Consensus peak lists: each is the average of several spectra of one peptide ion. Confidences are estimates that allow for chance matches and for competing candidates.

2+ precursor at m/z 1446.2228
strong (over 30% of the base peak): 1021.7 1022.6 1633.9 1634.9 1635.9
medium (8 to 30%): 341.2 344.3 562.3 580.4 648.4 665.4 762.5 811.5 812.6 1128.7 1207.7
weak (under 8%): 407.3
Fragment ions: {"1634.9": "y14+ isotope", "1021.7": "y8+", "1633.9": "y14+", "1022.6": "y8+ isotope", "648.4": "y5+", "762.5": "a7+", "811.5": "y6+", "665.4": "a6+", "812.6": "y6+ isotope", "1128.7": "b10-NH3+"}
Potential peptides:
  DYAIETPLEILPNSEGQPLYEMQIK (60%)
  none of these (40%)

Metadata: The sample was sourced from Zea mays. Tandem mass spectra were obtained by HCD. Fragment tolerance: 0.5 m/z.